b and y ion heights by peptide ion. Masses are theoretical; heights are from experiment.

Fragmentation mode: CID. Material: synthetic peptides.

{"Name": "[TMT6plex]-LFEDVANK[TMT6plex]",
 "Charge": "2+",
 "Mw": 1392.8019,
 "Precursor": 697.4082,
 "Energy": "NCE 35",
 "mass_to_charge": [330.716, 343.254, 376.276, 490.319, 526.285, 561.356, 619.365, 660.424, 734.392, 775.451, 833.461, 904.494, 1018.541, 1051.562],
 "I": [1, 28, 23, 34, 1, 32, 34, 96, 100, 34, 22, 41, 13, 49],
 "ion": ["y4++", "b1", "y1", "y2", "y7++", "y3", "b3", "y4", "b4", "y5", "b5", "y6", "b7", "y7"]}

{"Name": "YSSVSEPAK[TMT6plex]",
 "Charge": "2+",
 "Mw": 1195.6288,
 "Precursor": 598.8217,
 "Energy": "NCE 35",
 "mass_to_charge": [251.103, 376.276, 380.724, 430.258, 437.203, 447.313, 473.774, 517.290, 524.235, 544.366, 653.278, 673.408, 760.440, 821.368, 859.509],
 "I": [4, 6, 1, 2, 4, 4, 5, 3, 3, 100, 20, 13, 21, 2, 3],
 "ion": ["b2", "y1", "y5++", "y6++", "b4", "y2", "y7++", "y8++", "b5", "y3", "b6", "y4", "y5", "b8", "y6"]}

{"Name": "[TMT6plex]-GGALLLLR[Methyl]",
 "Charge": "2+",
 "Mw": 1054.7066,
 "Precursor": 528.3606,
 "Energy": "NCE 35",
 "mass_to_charge": [189.135, 287.192, 302.219, 344.213, 415.303, 641.471, 712.508, 754.502, 769.529, 867.586],
 "I": [31, 4, 3, 6, 35, 79, 4, 100, 7, 50],
 "ion": ["y1", "b1", "y2", "b2", "y3", "y5", "y6", "b6", "y7", "b7"]}